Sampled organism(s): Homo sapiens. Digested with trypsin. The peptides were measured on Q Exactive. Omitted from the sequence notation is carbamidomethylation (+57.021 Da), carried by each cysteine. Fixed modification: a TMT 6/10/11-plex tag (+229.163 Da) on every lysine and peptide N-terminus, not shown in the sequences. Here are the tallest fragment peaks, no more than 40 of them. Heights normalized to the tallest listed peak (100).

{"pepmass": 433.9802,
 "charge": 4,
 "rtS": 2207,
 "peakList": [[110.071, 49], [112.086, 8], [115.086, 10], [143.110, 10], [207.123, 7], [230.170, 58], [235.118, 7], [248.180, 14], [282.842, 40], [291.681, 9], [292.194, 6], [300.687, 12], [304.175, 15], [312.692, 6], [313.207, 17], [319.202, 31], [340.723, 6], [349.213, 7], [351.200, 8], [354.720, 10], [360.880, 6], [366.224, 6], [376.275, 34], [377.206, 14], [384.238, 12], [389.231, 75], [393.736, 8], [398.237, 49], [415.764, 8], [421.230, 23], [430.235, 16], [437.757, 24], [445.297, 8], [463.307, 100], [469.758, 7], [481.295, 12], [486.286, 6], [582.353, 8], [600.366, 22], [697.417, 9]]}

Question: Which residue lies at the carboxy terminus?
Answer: Lysine, symbol K.

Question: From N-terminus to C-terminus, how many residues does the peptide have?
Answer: Peptide length = 11 residues.

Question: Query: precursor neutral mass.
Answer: Using (m/z − 1.00728) × 4, the mass is 1731.892 Da.

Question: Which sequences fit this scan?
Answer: M(ox)PARAS(ph)PPHSK (secure, 99%)

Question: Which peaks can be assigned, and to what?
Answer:
110.071  immonium H
112.086  immonium R-NH3
207.123  internal PH-CO
230.170  whole tag
235.118  internal PH
291.681  y3-H2O++
300.687  y3++
349.213  y4++
351.200  b4++
376.275  y1
377.206  b1
421.230  b6-H3PO4++
445.297  y2-H2O
463.307  y2
469.758  b7-H3PO4++
481.295  b3-CH4SO
582.353  y3-H2O
600.366  y3
697.417  y4